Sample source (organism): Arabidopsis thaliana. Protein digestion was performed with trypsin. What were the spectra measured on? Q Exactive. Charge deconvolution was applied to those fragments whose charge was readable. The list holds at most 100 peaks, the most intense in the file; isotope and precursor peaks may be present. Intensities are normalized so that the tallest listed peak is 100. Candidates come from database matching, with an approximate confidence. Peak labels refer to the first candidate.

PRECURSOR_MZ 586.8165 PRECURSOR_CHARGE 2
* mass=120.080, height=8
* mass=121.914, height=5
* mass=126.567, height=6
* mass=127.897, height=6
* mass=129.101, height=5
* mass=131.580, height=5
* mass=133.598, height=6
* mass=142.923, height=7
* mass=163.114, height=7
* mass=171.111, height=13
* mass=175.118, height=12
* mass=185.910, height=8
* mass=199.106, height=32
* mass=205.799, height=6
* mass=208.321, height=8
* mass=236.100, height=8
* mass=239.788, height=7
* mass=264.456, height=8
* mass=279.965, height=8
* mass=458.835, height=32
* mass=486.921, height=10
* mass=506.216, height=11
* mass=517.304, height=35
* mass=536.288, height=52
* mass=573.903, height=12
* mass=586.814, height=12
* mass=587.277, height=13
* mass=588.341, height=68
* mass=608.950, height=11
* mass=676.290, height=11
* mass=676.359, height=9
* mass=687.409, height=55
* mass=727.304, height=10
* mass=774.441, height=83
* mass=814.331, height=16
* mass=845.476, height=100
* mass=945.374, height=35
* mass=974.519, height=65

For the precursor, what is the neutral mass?
The calculation (m/z − 1.00728) × 2 returns 1171.618 Da.

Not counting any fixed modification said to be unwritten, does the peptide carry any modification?
No, nothing to report.

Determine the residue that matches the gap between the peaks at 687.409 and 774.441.
A residue mass of 87.032, that of serine (S), matches the observed gap of 87.032.

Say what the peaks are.
175.118: y1 +R
517.304: y5
687.409: y7 +VA
774.441: y8 +S
845.476: y9 +A
974.519: y10 +E
536.288: y11 2+ +P
199.106: b2 +TP
171.111: a2
586.814: p 2+

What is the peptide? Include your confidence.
{"TPEASVAAALSR": "99%"}

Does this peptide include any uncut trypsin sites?
Zero missed sites.

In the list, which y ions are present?
y1, y5, y7, y8, y9, y10 and y11.

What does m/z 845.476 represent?
mz=845.476; ion=y9; description=the last 9 residues (ASVAAALSR), charge 1+